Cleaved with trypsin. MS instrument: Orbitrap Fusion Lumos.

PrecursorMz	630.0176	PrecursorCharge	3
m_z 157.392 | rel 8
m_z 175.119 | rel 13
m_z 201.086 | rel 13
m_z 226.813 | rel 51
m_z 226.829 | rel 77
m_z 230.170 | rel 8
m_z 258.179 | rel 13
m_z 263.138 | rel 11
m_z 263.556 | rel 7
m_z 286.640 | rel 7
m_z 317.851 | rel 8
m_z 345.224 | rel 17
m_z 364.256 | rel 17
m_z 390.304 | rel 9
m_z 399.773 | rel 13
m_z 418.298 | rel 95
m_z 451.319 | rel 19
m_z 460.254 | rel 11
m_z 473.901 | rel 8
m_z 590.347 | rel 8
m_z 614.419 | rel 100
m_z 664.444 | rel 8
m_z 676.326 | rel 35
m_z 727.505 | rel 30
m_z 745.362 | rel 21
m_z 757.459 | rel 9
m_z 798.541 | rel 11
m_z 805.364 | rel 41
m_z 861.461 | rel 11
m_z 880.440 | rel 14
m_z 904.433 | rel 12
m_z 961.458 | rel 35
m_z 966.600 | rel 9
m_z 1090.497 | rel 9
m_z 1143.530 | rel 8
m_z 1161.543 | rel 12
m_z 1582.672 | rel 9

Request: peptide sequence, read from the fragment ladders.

The precursor, m/z 630.0176 with charge state 3+, has neutral mass 1887.031 Da.

y series, C-terminal end first, starting from the mass of water plus a proton (19.018):
y1 175.119: +156.101 = R
y3 345.224: +170.105 = a gap consistent with A + V, or G + L/I
y4 460.254: +115.030 = D
y6 676.326: +216.072 = a gap consistent with D + T, or E + S
y7 805.364: +129.038 = E
y8 904.433: +99.069 = V
y9 961.458: +57.025 = G
y10 1090.497: +129.039 = E
y11 1161.543: +71.046 = A
From the final y ion to the whole peptide (MH+): 726.50 = an unread stretch

b ladder (N-terminus first), start = proton (1.007):
b1 418.298: +417.291 = L/I with the terminal +304.21
b3 614.419: +196.121 = a gap consistent with P + V
b4 727.505: +113.086 = L/I
b5 798.541: +71.036 = A

These singly charged ions give only part of the sequence: [+304.2071]-L[196.121 Da]LAEGVE[216.072 Da]D[170.105 Da]R. L = Leu or Ile.

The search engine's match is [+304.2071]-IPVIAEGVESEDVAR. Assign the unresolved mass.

196.121 Da is PV, whose residues add up to 196.121.
216.072 Da is SE, whose residues add up to 216.075.
170.105 Da is VA, whose residues add up to 170.106.
The whole peptide comes to 1887.027 Da, against 1887.031 measured.

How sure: almost certain, 99%
Peak labels:
| m/z | ion |
|---|---|
| 175.12 | y1 |
| 345.22 | y3 |
| 460.25 | y4 |
| 676.33 | y6 |
| 805.36 | y7 |
| 904.43 | y8 |
| 961.46 | y9 |
| 1090.50 | y10 |
| 1161.54 | y11 |
| 418.30 | b1 |
| 614.42 | b3 |
| 727.51 | b4 |
| 798.54 | b5 |
| 286.64 | y5-NH3++ |
| 1143.53 | y11-H2O |
| 966.60 | b7-H2O |
| 390.30 | a1 |
| 201.09 | int(AE) |